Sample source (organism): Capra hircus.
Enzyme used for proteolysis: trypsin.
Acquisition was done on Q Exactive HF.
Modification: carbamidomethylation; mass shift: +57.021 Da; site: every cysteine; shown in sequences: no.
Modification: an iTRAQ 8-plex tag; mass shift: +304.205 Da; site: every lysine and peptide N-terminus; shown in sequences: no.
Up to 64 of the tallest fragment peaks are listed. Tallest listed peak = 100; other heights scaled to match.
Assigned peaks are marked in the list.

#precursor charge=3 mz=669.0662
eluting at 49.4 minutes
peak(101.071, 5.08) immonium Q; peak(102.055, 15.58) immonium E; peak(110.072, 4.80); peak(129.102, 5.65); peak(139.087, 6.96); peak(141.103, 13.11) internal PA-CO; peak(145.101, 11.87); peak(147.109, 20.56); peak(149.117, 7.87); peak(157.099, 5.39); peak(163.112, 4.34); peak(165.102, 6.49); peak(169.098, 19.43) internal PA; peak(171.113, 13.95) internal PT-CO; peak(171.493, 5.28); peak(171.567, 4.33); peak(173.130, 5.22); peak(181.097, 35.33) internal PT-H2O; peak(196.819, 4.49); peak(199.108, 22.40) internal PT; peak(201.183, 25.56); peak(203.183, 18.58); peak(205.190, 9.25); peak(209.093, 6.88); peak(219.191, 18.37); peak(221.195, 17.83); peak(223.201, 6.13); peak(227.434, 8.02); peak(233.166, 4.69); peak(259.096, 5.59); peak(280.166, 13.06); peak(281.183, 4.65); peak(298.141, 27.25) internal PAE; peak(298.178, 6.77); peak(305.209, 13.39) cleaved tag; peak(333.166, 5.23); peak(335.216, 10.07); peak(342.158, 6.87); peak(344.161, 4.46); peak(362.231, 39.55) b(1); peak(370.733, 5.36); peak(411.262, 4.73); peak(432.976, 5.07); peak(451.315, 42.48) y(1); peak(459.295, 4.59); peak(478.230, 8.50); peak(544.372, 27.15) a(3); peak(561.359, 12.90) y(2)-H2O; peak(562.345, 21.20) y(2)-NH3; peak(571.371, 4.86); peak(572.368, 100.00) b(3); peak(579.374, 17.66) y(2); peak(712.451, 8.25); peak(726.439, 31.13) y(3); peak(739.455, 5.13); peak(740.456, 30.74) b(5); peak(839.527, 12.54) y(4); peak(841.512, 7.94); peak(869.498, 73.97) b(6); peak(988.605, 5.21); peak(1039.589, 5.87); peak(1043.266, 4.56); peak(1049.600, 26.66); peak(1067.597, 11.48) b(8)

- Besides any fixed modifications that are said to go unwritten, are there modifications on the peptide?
  No, there is none to report.

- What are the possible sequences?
  GPLPAEPTVLFQK [99%]